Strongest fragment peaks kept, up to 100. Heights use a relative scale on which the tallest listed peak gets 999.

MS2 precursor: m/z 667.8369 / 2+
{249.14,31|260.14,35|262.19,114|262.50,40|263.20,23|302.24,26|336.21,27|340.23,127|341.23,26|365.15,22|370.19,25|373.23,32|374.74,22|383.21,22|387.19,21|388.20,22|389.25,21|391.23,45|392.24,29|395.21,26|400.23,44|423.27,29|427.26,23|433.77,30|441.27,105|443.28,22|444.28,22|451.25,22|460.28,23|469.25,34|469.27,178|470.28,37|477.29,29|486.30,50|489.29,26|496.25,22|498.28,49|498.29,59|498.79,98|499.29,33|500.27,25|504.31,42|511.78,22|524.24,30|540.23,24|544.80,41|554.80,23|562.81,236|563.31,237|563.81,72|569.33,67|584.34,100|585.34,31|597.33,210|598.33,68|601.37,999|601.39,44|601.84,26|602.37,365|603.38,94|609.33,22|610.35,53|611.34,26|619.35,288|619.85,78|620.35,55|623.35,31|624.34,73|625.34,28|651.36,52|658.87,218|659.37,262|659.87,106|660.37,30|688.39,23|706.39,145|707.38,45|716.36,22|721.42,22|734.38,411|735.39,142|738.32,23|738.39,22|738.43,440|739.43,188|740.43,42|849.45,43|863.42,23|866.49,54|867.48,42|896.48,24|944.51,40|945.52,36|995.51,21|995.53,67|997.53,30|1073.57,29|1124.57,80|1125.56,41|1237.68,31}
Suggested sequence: PLEEQHPLESR
Confidence: more likely than not, 70%
Lower-ranked matches: PIEEQHPLESR (less likely, 25%)
The I/L forms fit the peaks equally well.
Matched peaks under the best match: 262.19 -> y2, 340.23 -> b3, 373.23 -> y3-H2O, 391.23 -> y3, 441.27 -> a4, 451.25 -> b4-H2O, 469.27 -> b4, 470.28 -> b4 isotope, 486.30 -> y4-H2O, 504.31 -> y4, 562.81 -> y9(2+), 569.33 -> a5, 584.34 -> y5-NH3, 585.34 -> y5-NH3 isotope, 597.33 -> b5, 598.33 -> b5 isotope, 601.37 -> y5, 619.35 -> y10(2+), 658.87 -> prec-H2O(2+), 706.39 -> a6, 716.36 -> b6-H2O, 721.42 -> y6-NH3, 734.38 -> b6, 735.39 -> b6 isotope, 738.43 -> y6, 739.43 -> y6 isotope, 849.45 -> y7-NH3, 866.49 -> y7, 944.51 -> b8, 995.53 -> y8, 1073.57 -> b9, 1124.57 -> y9, 1125.56 -> y9 isotope, 1237.68 -> y10

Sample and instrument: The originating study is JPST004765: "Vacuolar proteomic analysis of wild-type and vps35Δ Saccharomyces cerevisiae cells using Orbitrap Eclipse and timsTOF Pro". The sample was obtained from Saccharomyces cerevisiae. The sample was digested using trypsin. Low-resolution MS/MS; allow 0.5 m/z on fragment masses.